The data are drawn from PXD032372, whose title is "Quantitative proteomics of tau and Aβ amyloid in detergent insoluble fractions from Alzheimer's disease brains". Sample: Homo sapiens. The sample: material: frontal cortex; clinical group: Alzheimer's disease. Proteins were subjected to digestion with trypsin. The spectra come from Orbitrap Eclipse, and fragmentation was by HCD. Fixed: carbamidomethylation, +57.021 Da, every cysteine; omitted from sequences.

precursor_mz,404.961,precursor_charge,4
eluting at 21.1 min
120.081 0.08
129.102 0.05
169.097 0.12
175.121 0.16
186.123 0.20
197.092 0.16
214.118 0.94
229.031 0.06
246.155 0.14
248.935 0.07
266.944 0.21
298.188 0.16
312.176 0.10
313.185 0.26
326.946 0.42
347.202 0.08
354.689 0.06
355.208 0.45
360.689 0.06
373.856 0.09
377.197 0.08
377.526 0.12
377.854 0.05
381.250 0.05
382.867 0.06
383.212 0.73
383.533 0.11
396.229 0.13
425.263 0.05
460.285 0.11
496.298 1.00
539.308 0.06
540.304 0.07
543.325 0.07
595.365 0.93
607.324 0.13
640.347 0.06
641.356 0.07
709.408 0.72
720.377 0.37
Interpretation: CPFIDDFILALHR
Certainty: fairly confident
Other possibilities: none found
Modified residues: only the fixed ones
Formula: C75H113N19O19S
Bonds covered: 4 of 12
Species: Homo sapiens
Measured neutral mass: 1615.815 Da
Identified fragments: 496.30 is y4; 720.38 is y12-NH3++; 175.12 is y1; 312.18 is y2; 120.08 is imm(F); 425.26 is y3
Probable co-eluting peptide: VNVIHAR [z=2] - 214.12 is b2; 246.16 is y2; 313.19 is b3; 383.21 is y3; 595.37 is y5; 709.41 is y6